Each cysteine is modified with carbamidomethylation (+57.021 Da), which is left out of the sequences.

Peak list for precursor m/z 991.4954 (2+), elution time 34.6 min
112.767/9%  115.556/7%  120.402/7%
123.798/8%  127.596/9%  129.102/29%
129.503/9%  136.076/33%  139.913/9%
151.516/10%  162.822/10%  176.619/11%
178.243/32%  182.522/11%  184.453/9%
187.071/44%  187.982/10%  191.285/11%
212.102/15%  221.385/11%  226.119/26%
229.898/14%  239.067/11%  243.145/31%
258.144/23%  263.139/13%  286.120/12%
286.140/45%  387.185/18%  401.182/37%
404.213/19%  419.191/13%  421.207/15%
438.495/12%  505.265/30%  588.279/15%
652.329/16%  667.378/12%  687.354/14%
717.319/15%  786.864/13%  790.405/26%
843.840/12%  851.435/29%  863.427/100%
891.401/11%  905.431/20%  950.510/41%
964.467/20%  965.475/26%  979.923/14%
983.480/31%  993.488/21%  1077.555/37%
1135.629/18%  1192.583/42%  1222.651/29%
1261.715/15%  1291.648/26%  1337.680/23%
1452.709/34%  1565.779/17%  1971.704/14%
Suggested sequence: GEVYNKVDLTPNFTQEK
How sure: very strong
PTMs: none | Molecular formula: C88H136N22O30 | Error: -1.5 ppm | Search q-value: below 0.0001 | Order not shown by the fragments: G1-E2, Y4-K6, P11-N12, Q15-K17
Interpreted peaks: y(1)-H2O at 129.102, imm Y at 136.076, b(2) at 187.071, a(3) at 258.144, b(3) at 286.140, y(3)-NH3 at 387.185, y(3) at 404.213, y(4) at 505.265, y(10)-NH3++ at 588.279, y(5) at 652.329, PNFTQE internal at 717.319, b(7) at 790.405, y(7) at 863.427, b(8) at 905.431, y(8) at 964.467, y(9) at 1077.555, y(10) at 1192.583, y(11) at 1291.648

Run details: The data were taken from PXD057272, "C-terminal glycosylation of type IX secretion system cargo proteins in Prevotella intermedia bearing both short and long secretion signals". Organism(s): Prevotella intermedia ATCC 25611 = DSM 20706. Conditions of this sample: strain: ATCC 25611; medium: brain-heart infusion and tryptic soy broth with hemin, vitamin K and cysteine; time: 24 h growth. Cleavage enzyme: trypsin. The instrument was Orbitrap Fusion Lumos.